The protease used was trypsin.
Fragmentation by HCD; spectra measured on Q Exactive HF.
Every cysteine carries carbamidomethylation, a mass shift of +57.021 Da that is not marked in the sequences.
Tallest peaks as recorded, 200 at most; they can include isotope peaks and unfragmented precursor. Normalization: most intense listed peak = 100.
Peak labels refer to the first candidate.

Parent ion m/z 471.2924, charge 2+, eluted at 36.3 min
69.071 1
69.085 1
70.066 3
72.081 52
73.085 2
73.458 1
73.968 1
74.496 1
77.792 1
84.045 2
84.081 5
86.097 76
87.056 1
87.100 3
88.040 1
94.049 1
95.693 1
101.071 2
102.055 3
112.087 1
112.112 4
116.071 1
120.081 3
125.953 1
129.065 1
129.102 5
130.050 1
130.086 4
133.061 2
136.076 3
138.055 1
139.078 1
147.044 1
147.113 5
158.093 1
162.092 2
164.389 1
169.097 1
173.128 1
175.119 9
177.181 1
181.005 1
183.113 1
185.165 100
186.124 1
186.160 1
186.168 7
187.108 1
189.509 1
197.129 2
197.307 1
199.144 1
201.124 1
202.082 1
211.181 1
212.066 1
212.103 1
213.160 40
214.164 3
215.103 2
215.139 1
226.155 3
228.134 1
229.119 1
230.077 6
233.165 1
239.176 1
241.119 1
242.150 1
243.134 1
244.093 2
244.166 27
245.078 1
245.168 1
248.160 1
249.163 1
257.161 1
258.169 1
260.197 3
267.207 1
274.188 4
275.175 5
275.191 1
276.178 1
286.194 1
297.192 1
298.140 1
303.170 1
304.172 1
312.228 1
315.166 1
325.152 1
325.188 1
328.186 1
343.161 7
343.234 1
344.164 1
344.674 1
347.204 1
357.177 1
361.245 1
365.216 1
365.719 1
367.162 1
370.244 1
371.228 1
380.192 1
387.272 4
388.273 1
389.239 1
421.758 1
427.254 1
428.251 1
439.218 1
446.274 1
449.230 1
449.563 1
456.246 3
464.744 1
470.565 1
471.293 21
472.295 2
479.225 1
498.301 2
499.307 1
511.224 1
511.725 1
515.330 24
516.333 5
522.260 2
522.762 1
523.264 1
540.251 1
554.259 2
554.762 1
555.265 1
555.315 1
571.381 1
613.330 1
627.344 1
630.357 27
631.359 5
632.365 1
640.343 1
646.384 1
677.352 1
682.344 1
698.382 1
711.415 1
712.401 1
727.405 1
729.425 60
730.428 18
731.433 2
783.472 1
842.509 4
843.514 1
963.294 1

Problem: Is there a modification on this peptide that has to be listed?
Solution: Yep: deamidation on N4.

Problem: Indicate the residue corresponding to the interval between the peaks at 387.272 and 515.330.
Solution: Measured gap 128.058 versus residue mass 128.059: a match to glutamine (Q).

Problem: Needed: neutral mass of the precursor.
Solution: Subtract 1.00728 from the m/z and multiply the result by 2: 940.570 Da.

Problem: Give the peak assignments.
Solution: y1 = 175.119, y2 = 274.188, y3 = 387.272, y4 = 515.330, y4++ = 258.169, y5 = 630.357, y6 = 729.425, y6++ = 365.216, y7 = 842.509, y7++ = 421.758, b2 = 213.160, b3 = 312.228, b4 = 427.254, b5 = 555.315, y1-NH3 = 158.093, y2-NH3 = 257.161, y3-NH3 = 370.244, y4-NH3 = 498.301, y5-NH3 = 613.330, y6-NH3 = 712.401, a2 = 185.165, prec++ = 471.293, internal VN(+0.98)-CO = 187.108, internal VN(+0.98) = 215.103, internal QI = 242.150, internal N(+0.98)Q = 244.093, internal IVN(+0.98) = 328.186, internal VN(+0.98)Q = 343.161, internal N(+0.98)QI = 357.177, internal IVN(+0.98)Q = 456.246, imm(V) = 72.081, imm(Q-NH3) = 84.045, imm(L/I) = 86.097, imm(Q) = 101.071, imm(R-NH3) = 112.087, imm(V) iso1 = 73.085, imm(L/I) iso1 = 87.100, a2 iso1 = 186.168, b2 iso1 = 214.164, y2 iso1 = 275.191, internal VN(+0.98)Q iso1 = 344.164, y6++ iso1 = 365.719, y3 iso1 = 388.273, y4-NH3 iso1 = 499.307, y4 iso1 = 516.333, y5 iso1 = 631.359, y5 iso2 = 632.365, y6 iso1 = 730.428, y6 iso2 = 731.433, y7 iso1 = 843.514

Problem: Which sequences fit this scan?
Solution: VIVN(+0.98)QIVR 0.99

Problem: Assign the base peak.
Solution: The identity of the m/z 185.165 peak is a2: the first 2 residues (VI), charge 1+, minus CO.

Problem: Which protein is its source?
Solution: DNA-directed RNA polymerase subunit beta (rpoB, P77965), residues 118 to 125.